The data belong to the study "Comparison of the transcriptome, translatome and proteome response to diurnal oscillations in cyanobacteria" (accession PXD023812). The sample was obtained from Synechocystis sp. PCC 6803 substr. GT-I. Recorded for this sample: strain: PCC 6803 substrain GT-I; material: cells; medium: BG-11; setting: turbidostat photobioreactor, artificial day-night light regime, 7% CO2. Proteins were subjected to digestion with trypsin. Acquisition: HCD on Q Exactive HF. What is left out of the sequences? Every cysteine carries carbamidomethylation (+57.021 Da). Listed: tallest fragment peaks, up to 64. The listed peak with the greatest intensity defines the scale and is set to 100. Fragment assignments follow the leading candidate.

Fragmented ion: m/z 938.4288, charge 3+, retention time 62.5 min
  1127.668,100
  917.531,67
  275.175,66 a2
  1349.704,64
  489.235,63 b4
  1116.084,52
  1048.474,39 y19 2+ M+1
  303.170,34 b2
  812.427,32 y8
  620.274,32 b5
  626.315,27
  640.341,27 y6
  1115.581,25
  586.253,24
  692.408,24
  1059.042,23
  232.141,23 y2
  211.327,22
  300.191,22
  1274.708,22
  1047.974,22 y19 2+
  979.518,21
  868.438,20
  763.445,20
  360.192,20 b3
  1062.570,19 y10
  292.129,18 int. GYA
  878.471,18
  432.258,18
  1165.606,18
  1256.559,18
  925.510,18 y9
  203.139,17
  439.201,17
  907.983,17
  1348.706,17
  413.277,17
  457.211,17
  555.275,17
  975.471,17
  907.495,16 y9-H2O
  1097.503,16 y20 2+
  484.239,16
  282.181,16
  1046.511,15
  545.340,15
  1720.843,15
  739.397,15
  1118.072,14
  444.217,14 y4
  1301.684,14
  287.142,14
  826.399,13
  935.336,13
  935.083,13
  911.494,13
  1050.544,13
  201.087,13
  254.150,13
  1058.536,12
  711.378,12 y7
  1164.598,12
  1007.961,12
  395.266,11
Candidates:
1) [+26.0157]-IYGEMVGYAMTCDAYHITAPVPDGR, probability 0.85
2) anything else, probability 0.15
Error: -0.5 ppm
Bonds covered: 12 of 24
Measured neutral mass: 2812.265 Da
Stretches of unproven order: I1-Y2, G7-Y15, P20-V21, P22-D23, G24-R25